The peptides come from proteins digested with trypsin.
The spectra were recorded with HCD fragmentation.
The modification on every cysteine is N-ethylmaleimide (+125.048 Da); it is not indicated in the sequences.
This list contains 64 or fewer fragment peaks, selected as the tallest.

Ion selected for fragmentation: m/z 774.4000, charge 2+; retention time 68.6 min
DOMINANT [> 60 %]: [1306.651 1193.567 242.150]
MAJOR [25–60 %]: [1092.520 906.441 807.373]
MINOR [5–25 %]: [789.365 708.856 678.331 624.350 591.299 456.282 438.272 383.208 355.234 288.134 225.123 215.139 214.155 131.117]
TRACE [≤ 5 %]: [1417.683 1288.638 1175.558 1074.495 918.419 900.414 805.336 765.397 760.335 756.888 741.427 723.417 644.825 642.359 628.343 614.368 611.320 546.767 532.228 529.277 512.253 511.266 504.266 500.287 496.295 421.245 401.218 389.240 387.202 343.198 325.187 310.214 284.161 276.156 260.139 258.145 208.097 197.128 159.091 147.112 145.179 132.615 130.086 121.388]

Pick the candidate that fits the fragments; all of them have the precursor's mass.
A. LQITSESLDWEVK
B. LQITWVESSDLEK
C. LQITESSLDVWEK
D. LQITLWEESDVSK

Candidate B, LQITWVESSDLEK. The counts of b and y ions that match are 8 for A, 17 for B, 9 for C and 8 for D.

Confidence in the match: 99%
Peaks accounted for:
130.086 → y1-NH3
147.112 → y1
159.091 → imm(W)
197.128 → internal IT-H2O
214.155 → a2
215.139 → internal IT
225.123 → b2-NH3
242.150 → b2
258.145 → y2-H2O
260.139 → internal TW-CO
276.156 → y2
288.134 → internal TW
325.187 → internal QIT-H2O
343.198 → internal QIT
355.234 → b3
383.208 → internal ITW-H2O
387.202 → internal TWV
389.240 → y3
401.218 → internal ITW
438.272 → b4-H2O
456.282 → b4
500.287 → internal ITWV
504.266 → y4
529.277 → internal QITW
546.767 → y9(2+)
591.299 → y5
614.368 → a5
624.350 → b5-H2O
642.359 → b5
644.825 → y11-H2O(2+)
678.331 → y6
708.856 → y12-H2O(2+)
723.417 → b6-H2O
741.427 → b6
765.397 → parent-H2O(2+)
789.365 → y7-H2O
807.373 → y7
906.441 → y8
1092.520 → y9
1175.558 → y10-H2O
1193.567 → y10
1288.638 → y11-H2O
1306.651 → y11
1417.683 → y12-NH3